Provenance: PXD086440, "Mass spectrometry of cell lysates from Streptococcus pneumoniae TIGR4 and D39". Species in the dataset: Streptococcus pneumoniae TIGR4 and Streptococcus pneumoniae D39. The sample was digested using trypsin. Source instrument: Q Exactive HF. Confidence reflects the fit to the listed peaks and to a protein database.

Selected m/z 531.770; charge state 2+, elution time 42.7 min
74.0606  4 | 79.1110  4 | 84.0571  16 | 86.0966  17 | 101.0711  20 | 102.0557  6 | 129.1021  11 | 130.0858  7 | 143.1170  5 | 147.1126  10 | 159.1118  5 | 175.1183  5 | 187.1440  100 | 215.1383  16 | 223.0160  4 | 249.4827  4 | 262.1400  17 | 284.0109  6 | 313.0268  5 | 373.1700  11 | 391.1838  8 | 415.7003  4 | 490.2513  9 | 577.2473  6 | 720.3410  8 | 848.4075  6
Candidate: TLQTEVEDK (99%)
PTMs: none; Chemical formula: C44H75N11O19; Share of listed intensity explained: 81%; Protein: ATP-dependent Clp protease, ATP-binding subunit (SPD_2022, A0A0H2ZP24); Protein's organism: Streptococcus pneumoniae; Neutral mass: 1061.525 Da
Assignments:
- a1, 74.06
- imm. L/I, 86.10
- imm. Q, 101.07
- imm. E, 102.06
- y1-H2O, 129.10
- y1-NH3, 130.09
- y1, 147.11
- a2, 187.14
- b2, 215.14
- y2, 262.14
- y3-H2O, 373.17
- y3, 391.18
- y7-H2O 2+, 415.70
- y4, 490.25
- y6, 720.34
- y7, 848.41